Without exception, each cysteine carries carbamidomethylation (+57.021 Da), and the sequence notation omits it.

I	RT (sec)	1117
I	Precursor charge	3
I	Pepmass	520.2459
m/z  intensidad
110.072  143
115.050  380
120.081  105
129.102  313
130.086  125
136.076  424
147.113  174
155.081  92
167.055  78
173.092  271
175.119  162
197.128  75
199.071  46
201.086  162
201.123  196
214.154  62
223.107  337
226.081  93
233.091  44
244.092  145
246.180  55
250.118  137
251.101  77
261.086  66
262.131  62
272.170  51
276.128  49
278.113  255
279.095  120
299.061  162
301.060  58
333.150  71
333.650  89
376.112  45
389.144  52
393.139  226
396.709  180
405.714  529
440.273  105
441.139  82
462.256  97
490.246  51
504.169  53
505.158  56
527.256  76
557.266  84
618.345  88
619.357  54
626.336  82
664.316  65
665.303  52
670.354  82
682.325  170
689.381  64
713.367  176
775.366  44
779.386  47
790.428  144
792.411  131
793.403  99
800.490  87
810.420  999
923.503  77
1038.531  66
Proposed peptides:
- [Carbamyl]-AENYDIPSADRHK (prob. 99%)
Modifications: carbamylation on the N-terminus
Elemental formula: C65H99N21O24
Theoretical neutral mass: 1557.7172 Da
Precursor mass error: -0.8 ppm
Intensity explained: 59%
Bond coverage: 9 of 12
Measured neutral mass: 1557.716 Da
Order not shown by the fragments: N3-Y4, A9-D10, R11-H12
Identified fragments: 147.113 -> y1, 440.273 -> y3, 626.336 -> y5, 713.367 -> y6, 810.420 -> y7, 405.714 -> y7^2, 923.503 -> y8, 462.256 -> y8^2, 1038.531 -> y9, 115.050 -> b1, 244.092 -> b2, 129.102 -> y1-18, 130.086 -> y1-17, 792.411 -> y7-18, 396.709 -> y7-18^2, 226.081 -> b2-18, 504.169 -> b4-17, 250.118 -> NY-28 internal, 251.101 -> YD-28 internal, 278.113 -> NY internal, 279.095 -> YD internal, 393.139 -> NYD internal, 527.256 -> PSADR internal, 664.316 -> PSADRH internal, 110.072 -> Imm-H, 136.076 -> Imm-Y

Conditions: Sample: Homo sapiens. Experimental condition: material: lung tissue; clinical group: lung squamous cell carcinoma tumor; method: label-free LC-MS/MS, Q Exactive, basic reversed-phase fractionation; fraction: bRPLC fraction 01. The digesting enzyme was trypsin. How were the ions fragmented? By HCD.